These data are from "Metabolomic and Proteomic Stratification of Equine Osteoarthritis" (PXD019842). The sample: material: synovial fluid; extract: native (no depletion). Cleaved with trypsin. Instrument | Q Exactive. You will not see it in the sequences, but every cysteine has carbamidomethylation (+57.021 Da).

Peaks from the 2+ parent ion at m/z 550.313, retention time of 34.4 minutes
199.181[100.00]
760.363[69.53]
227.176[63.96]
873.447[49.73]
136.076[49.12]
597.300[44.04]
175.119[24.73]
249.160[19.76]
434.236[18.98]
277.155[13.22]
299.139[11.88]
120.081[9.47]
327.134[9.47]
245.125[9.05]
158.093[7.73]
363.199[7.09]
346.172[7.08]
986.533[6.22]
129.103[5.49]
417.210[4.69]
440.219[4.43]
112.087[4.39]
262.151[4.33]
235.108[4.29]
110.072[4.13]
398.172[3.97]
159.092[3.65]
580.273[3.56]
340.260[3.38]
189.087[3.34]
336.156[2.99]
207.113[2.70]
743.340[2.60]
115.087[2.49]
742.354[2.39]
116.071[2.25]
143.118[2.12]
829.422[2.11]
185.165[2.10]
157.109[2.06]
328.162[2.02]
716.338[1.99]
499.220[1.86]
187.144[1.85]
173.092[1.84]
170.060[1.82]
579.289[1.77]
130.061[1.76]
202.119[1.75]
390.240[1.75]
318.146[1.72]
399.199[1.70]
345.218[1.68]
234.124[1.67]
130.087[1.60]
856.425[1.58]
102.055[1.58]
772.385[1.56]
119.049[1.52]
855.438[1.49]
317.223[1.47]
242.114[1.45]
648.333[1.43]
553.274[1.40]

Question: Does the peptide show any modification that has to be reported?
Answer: The answer is no.

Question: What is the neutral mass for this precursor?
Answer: The calculation (m/z − 1.00728) × 2 returns 1098.611 Da.

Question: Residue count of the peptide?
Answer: A total of 9 residues.

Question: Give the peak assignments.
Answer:
112.087  R-NH3 immonium
136.076  Y immonium
157.109  y1-H2O
158.093  y1-NH3
173.092  int AT
175.119  y1
189.087  int TS
199.181  a2
207.113  int YA-CO
227.176  b2
235.108  int YA
245.125  y2-NH3
249.160  int IY-CO
262.151  y2
277.155  int IY
299.139  int YY-CO
318.146  int YAT-H2O
327.134  int YY
336.156  int YAT
340.260  b3
346.172  y3-NH3
363.199  y3
390.240  int LIY
398.172  int YYA
417.210  y4-NH3
434.236  y4
440.219  int IYY
499.220  int YYAT
579.289  y5-H2O
580.273  y5-NH3
597.300  y5
742.354  y6-H2O
743.340  y6-NH3
760.363  y6
855.438  y7-H2O
856.425  y7-NH3
873.447  y7
986.533  y8

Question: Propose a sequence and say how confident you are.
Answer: LLIYYATSR [99%]

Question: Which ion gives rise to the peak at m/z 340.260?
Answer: The ion at m/z 340.260 is b3, corresponding to the first 3 residues (LLI), charge 1+.

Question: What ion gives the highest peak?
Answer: m/z 199.181 is labelled a2, which refers to the first 2 residues (LL), charge 1+, minus CO.

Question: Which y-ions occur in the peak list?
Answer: y1, y2, y3, y4, y5, y6, y7 and y8.

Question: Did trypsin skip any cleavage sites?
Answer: Missed cleavages: none.